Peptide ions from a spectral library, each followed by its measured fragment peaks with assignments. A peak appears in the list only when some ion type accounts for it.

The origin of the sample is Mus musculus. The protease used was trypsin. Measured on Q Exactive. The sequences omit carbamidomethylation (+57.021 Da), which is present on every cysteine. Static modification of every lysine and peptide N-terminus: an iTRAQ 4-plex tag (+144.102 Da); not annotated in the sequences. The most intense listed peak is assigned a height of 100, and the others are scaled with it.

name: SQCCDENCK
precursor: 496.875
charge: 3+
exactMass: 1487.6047
mzs: [102.055, 133.043, 145.109, 232.141, 291.215, 360.200, 451.246, 492.234, 520.230, 548.263, 565.288, 677.303, 795.289]
intensities: [15, 32, 45, 12, 100, 25, 34, 14, 18, 10, 15, 9, 14]
assignment: ["imm(E)", "imm(C(cam))", "tag ion", "b1", "y1", "b2", "y2", "a3", "b3", "y3-NH3", "y3", "y4-NH3", "b5"]
Confidence in the match: almost certain

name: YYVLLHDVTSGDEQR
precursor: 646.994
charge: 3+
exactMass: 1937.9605
mzs: [110.071, 136.076, 145.109, 158.093, 175.119, 253.093, 286.151, 303.177, 308.172, 366.177, 432.220, 471.236, 524.783, 542.310, 570.305, 572.256, 604.269, 683.389, 691.301, 792.349, 796.474, 891.416, 1006.443, 1143.502]
intensities: [91, 16, 21, 8, 33, 33, 8, 31, 17, 8, 27, 37, 46, 15, 100, 8, 12, 73, 25, 52, 18, 43, 45, 10]
assignment: ["imm(H)", "imm(Y)", "tag ion", "y1-NH3", "y1", "internal HD", "y2-NH3", "y2", "b1", "internal LHD", "y3", "b2", "b7²⁺", "a3", "b3", "y10²⁺", "y5", "b4", "y6", "y7", "b5", "y8", "y9", "y10"]
Confidence in the match: almost certain

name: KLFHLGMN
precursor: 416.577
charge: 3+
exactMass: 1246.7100
mzs: [104.053, 110.071, 120.081, 133.061, 145.108, 209.156, 265.699, 339.233, 407.763, 492.816, 502.396, 530.391, 649.465, 677.460, 786.525, 814.519]
intensities: [12, 100, 7, 41, 9, 7, 12, 38, 59, 7, 7, 17, 21, 36, 5, 5]
assignment: ["imm(M)", "imm(H)", "imm(F)", "y1", "tag ion", "b1²⁺", "b2²⁺", "b3²⁺", "b4²⁺", "b6²⁺", "a2", "b2", "a3", "b3", "a4", "b4"]
Confidence in the match: almost certain

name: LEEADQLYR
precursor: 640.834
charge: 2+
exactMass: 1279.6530
mzs: [136.076, 145.108, 158.092, 175.119, 230.198, 258.193, 321.155, 338.182, 387.236, 516.279, 579.325, 587.317, 702.344, 765.389, 830.402, 894.432, 1023.474]
intensities: [38, 94, 18, 75, 14, 19, 21, 13, 14, 28, 100, 17, 44, 32, 31, 34, 70]
assignment: ["imm(Y)", "tag ion", "y1-NH3", "y1", "a1", "b1", "y2-NH3", "y2", "b2", "b3", "y4", "b4", "b5", "y6", "b6", "y7", "y8"]
Confidence in the match: almost certain

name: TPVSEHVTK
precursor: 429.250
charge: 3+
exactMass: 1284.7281
mzs: [102.055, 110.072, 145.108, 169.134, 197.129, 209.140, 218.162, 237.135, 246.158, 249.099, 266.150, 267.109, 284.161, 291.215, 314.699, 336.131, 354.141, 374.253, 392.264, 398.211, 413.204, 414.284, 442.279, 473.322, 491.332, 511.301, 529.312, 550.264, 628.393, 630.359, 640.345, 658.355]
intensities: [4, 100, 16, 18, 9, 12, 26, 7, 27, 5, 5, 5, 8, 48, 8, 4, 9, 6, 96, 4, 9, 5, 17, 4, 34, 13, 7, 4, 6, 4, 10, 12]
assignment: ["imm(E)", "imm(H)", "tag ion", "internal PV-CO", "internal PV", "internal HV-CO", "a1", "internal HV", "b1", "internal EH-H2O", "internal PVS-H2O", "internal EH", "internal PVS", "y1", "y4²⁺", "internal SEH-H2O", "internal SEH", "y2-H2O", "y2", "b6²⁺", "internal PVSE", "a3", "b3", "y3-H2O", "y3", "b4-H2O", "b4", "internal PVSEH", "y4", "a5", "b5-H2O", "b5"]
Confidence in the match: almost certain